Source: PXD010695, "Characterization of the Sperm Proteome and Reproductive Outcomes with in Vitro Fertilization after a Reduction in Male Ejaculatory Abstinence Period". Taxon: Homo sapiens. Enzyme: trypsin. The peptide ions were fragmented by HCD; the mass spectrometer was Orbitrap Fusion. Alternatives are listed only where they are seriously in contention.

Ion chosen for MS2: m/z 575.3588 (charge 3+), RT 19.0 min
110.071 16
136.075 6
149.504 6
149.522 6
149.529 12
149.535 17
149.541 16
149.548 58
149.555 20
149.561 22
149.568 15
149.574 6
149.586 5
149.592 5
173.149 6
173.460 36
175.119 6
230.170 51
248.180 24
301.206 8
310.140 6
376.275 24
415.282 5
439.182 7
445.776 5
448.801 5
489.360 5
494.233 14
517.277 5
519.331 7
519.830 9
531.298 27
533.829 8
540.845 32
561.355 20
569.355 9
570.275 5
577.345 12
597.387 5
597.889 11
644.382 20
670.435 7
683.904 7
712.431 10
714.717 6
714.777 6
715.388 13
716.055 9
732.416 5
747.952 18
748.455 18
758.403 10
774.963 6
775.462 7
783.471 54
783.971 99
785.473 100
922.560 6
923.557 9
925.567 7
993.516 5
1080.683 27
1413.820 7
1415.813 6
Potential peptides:
- [TMT6plex]-ATQ[Deamidated]IPSYK[TMT6plex]K[TMT6plex], probable
Mods: a TMT 6/10/11-plex tag on the N-terminus, deamidation on Q3, a TMT 6/10/11-plex tag on K8 and a TMT 6/10/11-plex tag on K9
Calculated mass: 1723.0489 Da
Error: +3.3 ppm
Protein match: Prostatic acid phosphatase (ACP3, P15309)
Observed mass: 1723.055 Da
Peak annotations:
mz,ion
136.075,imm Y
230.170,intact tag
301.206,b1
376.275,y1
448.801,y3++
531.298,b3
540.845,y5++
569.355,precursor-H2O+++
597.387,y6++
644.382,b4
712.431,y8++
1080.683,y5